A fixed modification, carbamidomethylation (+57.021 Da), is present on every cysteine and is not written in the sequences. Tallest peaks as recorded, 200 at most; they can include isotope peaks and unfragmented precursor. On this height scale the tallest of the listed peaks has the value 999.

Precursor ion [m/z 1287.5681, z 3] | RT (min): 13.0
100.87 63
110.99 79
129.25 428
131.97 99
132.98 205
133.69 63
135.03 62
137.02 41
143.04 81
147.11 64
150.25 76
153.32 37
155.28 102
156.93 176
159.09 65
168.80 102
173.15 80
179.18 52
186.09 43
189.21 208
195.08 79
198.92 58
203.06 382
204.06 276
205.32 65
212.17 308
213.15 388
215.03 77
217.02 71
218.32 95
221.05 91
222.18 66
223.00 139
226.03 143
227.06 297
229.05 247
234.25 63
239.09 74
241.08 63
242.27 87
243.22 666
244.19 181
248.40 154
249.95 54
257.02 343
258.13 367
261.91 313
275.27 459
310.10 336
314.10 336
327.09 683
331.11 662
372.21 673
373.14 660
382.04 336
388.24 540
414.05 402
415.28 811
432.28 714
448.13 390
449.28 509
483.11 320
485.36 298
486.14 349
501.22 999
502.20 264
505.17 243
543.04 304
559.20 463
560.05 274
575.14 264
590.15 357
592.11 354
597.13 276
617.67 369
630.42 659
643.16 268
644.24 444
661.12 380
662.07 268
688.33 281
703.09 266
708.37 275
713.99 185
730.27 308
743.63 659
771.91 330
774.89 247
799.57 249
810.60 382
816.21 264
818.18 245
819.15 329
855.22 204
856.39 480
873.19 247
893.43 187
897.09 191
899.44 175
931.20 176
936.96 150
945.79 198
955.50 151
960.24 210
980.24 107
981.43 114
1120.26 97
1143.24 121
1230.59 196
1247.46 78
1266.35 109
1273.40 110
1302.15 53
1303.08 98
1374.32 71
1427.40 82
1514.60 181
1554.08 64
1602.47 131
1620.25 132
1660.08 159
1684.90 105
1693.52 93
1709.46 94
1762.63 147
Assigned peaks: 147.11 y1 +K; 275.27 y2 +K; 388.24 y3 +L; 501.22 y4 +I; 630.42 y5 +E; 743.63 y6 +L; 372.21 y6++; 856.39 y7 +I; 1230.59 y11; 1514.60 y27++; 203.06 b2 +SD; 331.11 b3 +Q; 432.28 b4 +T; 592.11 b5 +C; 931.20 b8 +LEP; 575.14 b5-NH3; 688.33 b6-NH3; 816.21 b7-H2O; 1247.46 b11-H2O; 502.20 y4 isotope
Call: SDQTCLEPSCSCSSENQECQTAASTGEILEILKK
Conf.: 0.90
Alternatives: none
Modifications: only the fixed ones
Molecular formula: C153H254N44O64S4
Share of listed intensity explained: 27%
Observed mass: 3859.682 Da
Residues the ladder does not order: S1-D2, L6-E7, S9-A23, S24-E27

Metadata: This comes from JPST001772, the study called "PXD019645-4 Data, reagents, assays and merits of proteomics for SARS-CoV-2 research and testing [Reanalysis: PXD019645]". Protein digestion was performed with trypsin. Instrument | Orbitrap Fusion Lumos. Low-resolution MS/MS; allow 0.5 m/z on fragment masses.